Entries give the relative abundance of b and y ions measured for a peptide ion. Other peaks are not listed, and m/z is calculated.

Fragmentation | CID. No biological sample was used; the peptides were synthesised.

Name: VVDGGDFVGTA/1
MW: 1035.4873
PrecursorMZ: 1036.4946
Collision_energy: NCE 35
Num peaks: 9
428.214 2 b5
494.261 2 y5
543.241 4 b6
690.309 41 b7
723.331 4 y8
789.378 100 b8
838.358 14 y9
846.399 22 b9
947.447 49 b10

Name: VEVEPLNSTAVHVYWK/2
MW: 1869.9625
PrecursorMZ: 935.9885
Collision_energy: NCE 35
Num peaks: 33
328.187 7 b3
333.192 4 y2
457.229 7 b4
496.255 19 y3
595.324 10 y4
602.809 3 y10(2+)
659.351 3 y11(2+)
667.366 3 b6
707.878 89 y12(2+)
732.383 31 y5
769.896 1 b14(2+)
772.399 14 y13(2+)
781.409 5 b7
821.933 39 y14(2+)
831.451 13 y6
862.936 3 b15(2+)
868.441 6 b8
886.454 4 y15(2+)
902.488 14 y7
969.489 2 b9
1003.536 14 y8
1040.526 4 b10
1090.568 25 y9
1139.594 8 b11
1204.611 21 y10
1276.653 10 b12
1317.695 4 y11
1375.722 32 b13
1414.748 100 y12
1538.785 14 b14
1543.790 7 y13
1642.859 2 y14
1724.864 6 b15

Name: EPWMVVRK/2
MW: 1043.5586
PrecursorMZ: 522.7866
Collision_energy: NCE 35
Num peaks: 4
402.282 20 y3
409.739 60 y6(2+)
458.265 100 y7(2+)
501.351 20 y4

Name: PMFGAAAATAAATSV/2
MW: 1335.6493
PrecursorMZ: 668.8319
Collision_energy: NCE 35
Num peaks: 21
205.118 12 y2
306.166 12 y3
376.169 8 b3
377.203 16 y4
448.240 28 y5
504.228 8 b5
519.277 44 y6
575.265 56 b6
620.325 92 y7
646.302 100 b7
691.362 28 y8
717.339 76 b8
762.399 24 y9
818.387 48 b9
833.436 8 y10
889.424 44 b10
904.473 4 y11
960.461 40 b11
961.495 40 y12
1031.498 36 b12
1132.546 40 b13

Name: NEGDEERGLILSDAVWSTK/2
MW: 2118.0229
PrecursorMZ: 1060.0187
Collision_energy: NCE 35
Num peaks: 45
335.193 18 y3
416.141 2 b4
500.720 2 b9(2+)
521.272 50 y4
545.184 3 b5
557.262 2 b10(2+)
560.306 1 y10(2+)
613.804 3 b11(2+)
620.340 11 y5
657.320 4 b12(2+)
674.226 4 b6
691.377 69 y6
714.834 8 b13(2+)
723.409 13 y13(2+)
750.352 10 b14(2+)
787.930 29 y14(2+)
799.886 8 b15(2+)
806.404 11 y7
830.328 12 b7
852.452 85 y15(2+)
887.349 5 b8
892.926 5 b16(2+)
893.436 42 y8
909.965 7 y16(2+)
936.442 9 b17(2+)
938.476 100 y17(2+)
986.966 5 b18(2+)
1000.433 20 b9
1002.997 7 y18(2+)
1006.520 32 y9
1113.517 41 b10
1119.604 13 y10
1226.601 34 b11
1232.688 3 y11
1289.710 14 y12
1313.633 11 b12
1428.660 79 b13
1445.811 8 y13
1499.697 18 b14
1574.854 5 y14
1598.766 56 b15
1703.896 1 y15
1784.845 20 b16
1871.877 6 b17
1972.925 2 b18

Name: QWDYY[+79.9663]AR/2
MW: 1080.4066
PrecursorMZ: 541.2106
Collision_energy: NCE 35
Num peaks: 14
175.119 5 y1
246.156 30 y2
315.145 8 b2
326.628 7 y4(2+)
384.142 24 y5(2+)
430.172 3 b3
477.181 8 y6(2+)
489.186 100 y3
593.235 2 b4
652.249 59 y4
767.276 58 y5
836.265 10 b5
907.302 3 b6
953.355 1 y6

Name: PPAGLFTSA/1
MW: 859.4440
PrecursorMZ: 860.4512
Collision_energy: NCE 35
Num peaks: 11
266.150 10 b3
323.171 24 b4
425.203 11 y4
436.255 80 b5
538.287 2 y5
583.324 97 b6
595.309 3 y6
666.346 100 y7
684.372 43 b7
763.398 95 y8
771.404 92 b8

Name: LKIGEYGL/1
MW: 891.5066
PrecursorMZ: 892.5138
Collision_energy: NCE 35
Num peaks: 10
352.187 16 y3
355.270 9 b3
412.292 4 b4
481.229 2 y4
538.251 8 y5
541.334 38 b5
651.335 60 y6
704.398 100 b6
761.419 39 b7
779.430 27 y7

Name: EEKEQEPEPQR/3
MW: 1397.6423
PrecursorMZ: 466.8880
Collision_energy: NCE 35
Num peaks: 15
175.119 2 y1
200.619 9 y3(2+)
313.666 100 y5(2+)
378.188 54 y6(2+)
387.187 3 b3
400.230 36 y3
442.217 1 y7(2+)
500.217 3 b8(2+)
516.230 1 b4
529.273 3 y4
570.786 3 y9(2+)
612.773 1 b10(2+)
626.326 52 y5
755.368 42 y6
773.331 3 b6

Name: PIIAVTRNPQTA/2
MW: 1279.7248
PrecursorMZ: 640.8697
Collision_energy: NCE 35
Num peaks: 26
211.144 9 b2
324.228 9 b3
343.683 4 y6(2+)
394.206 4 y7(2+)
395.265 17 b4
416.214 20 y4
433.266 6 b8(2+)
443.741 4 y8(2+)
479.259 4 y9(2+)
481.793 13 b9(2+)
494.334 20 b5
530.257 22 y5
535.801 11 y10(2+)
545.822 31 b10(2+)
592.343 7 y11(2+)
595.381 91 b6
596.346 100 b11(2+)
686.358 19 y6
751.482 26 b7
787.406 35 y7
865.525 41 b8
886.474 19 y8
957.511 15 y9
962.578 4 b9
1070.595 15 y10
1090.637 7 b10

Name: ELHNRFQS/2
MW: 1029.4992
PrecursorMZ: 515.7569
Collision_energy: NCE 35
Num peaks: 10
380.193 11 b3
381.177 5 y3
394.694 100 y6(2+)
451.236 16 y7(2+)
463.236 79 b7(2+)
537.278 5 y4
650.337 5 b5
651.321 32 y5
788.380 5 y6
797.405 5 b6

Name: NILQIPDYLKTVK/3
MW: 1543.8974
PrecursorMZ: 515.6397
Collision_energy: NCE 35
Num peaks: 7
228.134 7 b2
341.218 3 b3
482.279 2 y8(2+)
538.821 5 y9(2+)
602.850 12 y10(2+)
659.392 100 y11(2+)
963.551 1 y8

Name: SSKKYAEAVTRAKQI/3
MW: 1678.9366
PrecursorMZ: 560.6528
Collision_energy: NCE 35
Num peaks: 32
175.071 2 b2
260.160 4 y2
303.166 2 b3
358.724 2 y6(2+)
388.255 4 y3
397.706 4 b7(2+)
408.259 3 y7(2+)
431.261 2 b4
433.224 4 b8(2+)
443.777 13 y8(2+)
459.293 4 y4
482.759 12 b9(2+)
508.298 4 y9(2+)
533.282 3 b10(2+)
543.817 36 y10(2+)
594.325 4 b5
611.333 6 b11(2+)
615.394 6 y5
625.349 28 y11(2+)
646.852 10 b12(2+)
665.362 2 b6
689.396 39 y12(2+)
710.899 100 b13(2+)
716.441 17 y6
753.444 8 y13(2+)
774.928 11 b14(2+)
794.404 8 b7
796.960 2 y14(2+)
815.510 5 y7
865.441 3 b8
886.547 2 y8
964.510 2 b9

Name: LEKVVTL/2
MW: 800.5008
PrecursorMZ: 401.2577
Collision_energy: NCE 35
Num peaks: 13
132.102 21 y1
233.150 37 y2
243.134 44 b2
332.218 4 y3
335.710 19 b6(2+)
344.716 4 y6(2+)
371.229 4 b3
431.286 3 y4
470.297 9 b4
559.381 100 y5
569.366 38 b5
670.413 58 b6
688.424 29 y6